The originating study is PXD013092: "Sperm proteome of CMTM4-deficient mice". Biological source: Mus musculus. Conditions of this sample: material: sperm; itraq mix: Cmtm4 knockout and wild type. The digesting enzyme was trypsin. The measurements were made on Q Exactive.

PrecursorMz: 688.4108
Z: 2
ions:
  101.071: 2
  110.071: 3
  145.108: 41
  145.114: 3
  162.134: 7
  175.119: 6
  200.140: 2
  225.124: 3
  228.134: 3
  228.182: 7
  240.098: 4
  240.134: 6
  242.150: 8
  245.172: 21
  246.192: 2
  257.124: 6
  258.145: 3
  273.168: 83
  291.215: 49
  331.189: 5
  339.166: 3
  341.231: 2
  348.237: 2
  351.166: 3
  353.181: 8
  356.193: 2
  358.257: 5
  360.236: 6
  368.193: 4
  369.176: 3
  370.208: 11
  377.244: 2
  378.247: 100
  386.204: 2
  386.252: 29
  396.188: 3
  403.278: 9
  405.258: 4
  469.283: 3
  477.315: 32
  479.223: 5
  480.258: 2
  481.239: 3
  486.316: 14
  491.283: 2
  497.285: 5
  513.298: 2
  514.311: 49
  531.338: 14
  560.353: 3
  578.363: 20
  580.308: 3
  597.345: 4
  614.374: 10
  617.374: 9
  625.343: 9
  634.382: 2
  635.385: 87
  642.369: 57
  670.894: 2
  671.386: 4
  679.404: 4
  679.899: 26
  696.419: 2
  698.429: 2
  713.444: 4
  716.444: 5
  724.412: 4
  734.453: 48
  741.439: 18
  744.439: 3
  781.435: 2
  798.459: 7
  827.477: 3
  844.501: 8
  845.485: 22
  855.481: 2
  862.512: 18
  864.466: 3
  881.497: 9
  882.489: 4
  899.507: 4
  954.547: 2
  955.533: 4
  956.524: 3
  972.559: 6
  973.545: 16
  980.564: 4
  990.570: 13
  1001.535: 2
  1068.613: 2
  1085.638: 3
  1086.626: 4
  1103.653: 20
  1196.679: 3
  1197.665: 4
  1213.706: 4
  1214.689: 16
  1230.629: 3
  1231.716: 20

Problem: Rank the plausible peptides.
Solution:
* [iTRAQ4plex]-QLQQVGTVSK[iTRAQ4plex] (prob. 0.99)

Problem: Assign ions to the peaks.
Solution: {"Q immonium": 101.071, "whole tag": 145.108, "int. QV-CO": 200.140, "int. QV": 228.134, "int. VGT-H2O": 240.134, "int. LQ": 242.150, "a1": 245.172, "int. QQ": 257.124, "int. VGT": 258.145, "b1": 273.168, "y1": 291.215, "int. QQV": 356.193, "a2": 358.257, "y2-H2O": 360.236, "int. LQQ": 370.208, "y2": 378.247, "int. QVGT": 386.204, "b2": 386.252, "y3": 477.315, "a3": 486.316, "b3-NH3": 497.285, "b3": 514.311, "y4-H2O": 560.353, "y4": 578.363, "a4": 614.374, "y5-H2O": 617.374, "b4-NH3": 625.343, "y5": 635.385, "b4": 642.369, "prec-H2O++": 679.404, "prec-NH3++": 679.899, "a5": 713.444, "y6-H2O": 716.444, "b5-NH3": 724.412, "y6": 734.453, "b5": 741.439, "b6-NH3": 781.435, "b6": 798.459, "y7-H2O": 844.501, "y7-NH3": 845.485, "y7": 862.512, "b7-H2O": 881.497, "b7": 899.507, "y8-H2O": 972.559, "y8-NH3": 973.545, "b8-H2O": 980.564, "y8": 990.570, "y9-H2O": 1085.638, "y9-NH3": 1086.626, "y9": 1103.653}

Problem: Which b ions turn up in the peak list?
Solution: b1, b2, b3, b4, b5, b6 and b7.

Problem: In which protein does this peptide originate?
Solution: Mitochondrial amidoxime reducing component 2 (Mtarc2, Q922Q1), residues 50 to 59.